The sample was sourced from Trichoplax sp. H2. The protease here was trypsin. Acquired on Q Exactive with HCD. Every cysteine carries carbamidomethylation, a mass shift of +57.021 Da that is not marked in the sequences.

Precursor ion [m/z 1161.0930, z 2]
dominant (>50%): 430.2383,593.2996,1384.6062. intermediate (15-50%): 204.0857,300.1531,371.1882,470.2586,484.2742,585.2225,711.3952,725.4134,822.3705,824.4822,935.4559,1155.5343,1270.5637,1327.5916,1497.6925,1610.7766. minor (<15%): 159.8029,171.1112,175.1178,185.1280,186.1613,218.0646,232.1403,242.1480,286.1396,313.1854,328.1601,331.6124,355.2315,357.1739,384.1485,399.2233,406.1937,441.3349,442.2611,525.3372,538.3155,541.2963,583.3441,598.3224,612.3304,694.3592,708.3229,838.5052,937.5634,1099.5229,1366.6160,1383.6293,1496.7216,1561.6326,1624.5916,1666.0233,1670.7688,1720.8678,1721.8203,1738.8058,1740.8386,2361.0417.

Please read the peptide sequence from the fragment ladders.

Neutral precursor mass: 2320.171 Da, from m/z 1161.0930 at charge 2+.

y series from the C-terminal end, starting value H2O + H+ (19.018):
y1 175.1178: +156.1000 = R
y2 232.1403: +57.0225 = G
y4 430.2383: +198.0980 = possibly P + T
y5 593.2996: +163.0613 = Y
y6 708.3229: +115.0233 = D
y7 822.3705: +114.0476 = N
y8 935.4559: +113.0854 = L/I
y10 1155.5343: +220.0784 = possibly G + Y
y11 1270.5637: +115.0294 = a gap consistent with D
y12 1327.5916: +57.0279 = G
y13 1384.6062: +57.0146 = G
y14 1497.6925: +113.0863 = L/I
y15 1610.7766: +113.0841 = L/I
What remains between the final y ion and the whole peptide (MH+)? 710.40 = an unassigned stretch

b series | from N-terminus | start H+ (1.007):
b2 171.1112: +170.1039 = possibly A + V, or G + L/I
b4 399.2233: +228.1121 = possibly D + L/I, or E + V, or M + P
b5 470.2586: +71.0353 = A
b6 583.3441: +113.0855 = L/I
b7 711.3952: +128.0511 = Q
b8 824.4822: +113.0870 = L/I
b9 937.5634: +113.0812 = L/I

These singly charged ions give only part of the sequence: <170.1039><228.1121>ALQLLGG<115.0294><220.0784>LNDY<198.0980>GR. Leu and Ile weigh the same, so both are written L.

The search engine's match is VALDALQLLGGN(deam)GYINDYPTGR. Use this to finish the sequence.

170.1039 = VA (calculated 170.106)
228.1121 = LD (calculated 228.111)
115.0294 = N(deam) (calculated 115.027)
220.0784 = GY (calculated 220.085)
198.0980 = PT (calculated 198.100)
Its calculated mass is 2320.170 Da, and the precursor gives 2320.171.

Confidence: very high, 99%
Peak assignments: b2+ 171.1112; y1+ 175.1178; internal AL 185.1280; y2+ 232.1403; internal LQ 242.1480; internal ALD 300.1531; internal ALQ 313.1854; internal LQL 355.2315; internal ALDA 371.1882; b4+ 399.2233; y4+ 430.2383; a5+ 442.2611; b5+ 470.2586; b6+ 583.3441; y5+ 593.2996; y6+ 708.3229; b7+ 711.3952; y7+ 822.3705; b8+ 824.4822; y8+ 935.4559; b9+ 937.5634; y10+ 1155.5343; y11+ 1270.5637; y12+ 1327.5916; y13-H2O+ 1366.6160; y13+ 1384.6062; y14+ 1497.6925; y15+ 1610.7766; y16-NH3+ 1721.8203; y16+ 1738.8058